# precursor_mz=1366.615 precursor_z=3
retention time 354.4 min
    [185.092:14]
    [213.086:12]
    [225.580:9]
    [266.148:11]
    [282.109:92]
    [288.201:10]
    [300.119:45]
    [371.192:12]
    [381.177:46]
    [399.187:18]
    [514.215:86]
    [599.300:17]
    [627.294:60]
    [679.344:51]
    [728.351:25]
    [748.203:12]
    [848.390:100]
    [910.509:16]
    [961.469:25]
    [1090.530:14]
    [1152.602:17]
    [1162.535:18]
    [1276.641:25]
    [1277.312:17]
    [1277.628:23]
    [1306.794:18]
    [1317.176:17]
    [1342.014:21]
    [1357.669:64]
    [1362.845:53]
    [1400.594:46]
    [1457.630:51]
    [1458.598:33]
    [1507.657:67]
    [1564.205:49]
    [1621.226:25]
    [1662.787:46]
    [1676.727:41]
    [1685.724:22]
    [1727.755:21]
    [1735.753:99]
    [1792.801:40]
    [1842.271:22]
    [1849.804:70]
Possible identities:
#1 DPSVDITQDLVDESEEERFDDMSSPGLELPSC(+57.02)ELSR as its M+1 isotope, fairly confident, 90%
Modifications: carbamidomethylation on C32
Chemical formula: C169H266N44O70S2
Monoisotopic mass: 4095.8049 Da
Intensity explained: 64%
Protein: Serine/threonine-protein phosphatase 4 regulatory subunit 3A (PPP4R3A, Q6IN85)
Protein positions: 104-139
Stretches of unproven order: D1-P2, D9-V11, D12-D21, M22-S24, P25-L27, P30-R36
Peak identities:
- 848.39: y7
- 961.47: y8
- 1090.53: y9
- 1357.67: y12
- 679.34: y12++
- 1662.79: y15
- 1457.63: y25++
- 1621.23: y28++
- 1735.75: y30++
- 1849.80: y32++
- 213.09: b2
- 300.12: b3
- 399.19: b4
- 514.22: b5
- 627.29: b6
- 728.35: b7
- 1676.73: y29-NH3++
- 282.11: b3-H2O
- 381.18: b4-H2O
- 185.09: a2
- 371.19: a4
- 599.30: a6

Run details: Biological source: Homo sapiens. Experimental condition: material: cell lysate tryptic digest; method: 1D RP UHPLC-MS/MS, 480 min gradient. The digesting enzyme was trypsin. Fragmentation | HCD.